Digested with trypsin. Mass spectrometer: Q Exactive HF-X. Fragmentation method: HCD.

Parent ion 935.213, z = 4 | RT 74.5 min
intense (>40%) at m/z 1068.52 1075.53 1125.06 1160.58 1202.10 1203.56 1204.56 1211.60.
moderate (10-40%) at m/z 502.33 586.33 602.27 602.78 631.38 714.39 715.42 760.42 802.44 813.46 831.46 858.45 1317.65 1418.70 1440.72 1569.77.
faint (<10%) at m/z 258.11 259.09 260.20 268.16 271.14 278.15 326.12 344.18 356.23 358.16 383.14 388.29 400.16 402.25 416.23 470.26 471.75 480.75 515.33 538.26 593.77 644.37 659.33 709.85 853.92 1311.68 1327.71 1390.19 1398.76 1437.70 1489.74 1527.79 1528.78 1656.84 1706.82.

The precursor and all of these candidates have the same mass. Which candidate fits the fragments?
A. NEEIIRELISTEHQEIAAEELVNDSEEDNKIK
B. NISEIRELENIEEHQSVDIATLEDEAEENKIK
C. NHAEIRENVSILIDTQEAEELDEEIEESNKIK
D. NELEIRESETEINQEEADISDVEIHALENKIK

Choose B, NISEIRELENIEEHQSVDIATLEDEAEENKIK. How many b and y ions does each candidate match? 3 for A, 25 for B, 3 for C and 5 for D.

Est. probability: 0.99
Explained peaks: b18^2 1068.52; y10 1204.56; b20^2 1160.58; y9 1075.53; b21-18^2 1202.10; b19^2 1125.06; y7 831.46; y6 760.42; y11 1317.65; y12 1418.70; b13 1569.77; y10^2 602.78; y5 631.38; b12 1440.72; y4 502.33; b14^2 853.92; y11^2 659.33; y12^2 709.85; y13 1489.74; y9^2 538.26; b11 1311.68; y2 260.20; TLE internal 344.18; y7^2 416.23; LED internal 358.16; y10-18^2 593.77; y3 388.29; y8^2 480.75; b14 1706.82; y8-18^2 471.75; EE internal 259.09; NKI internal 356.23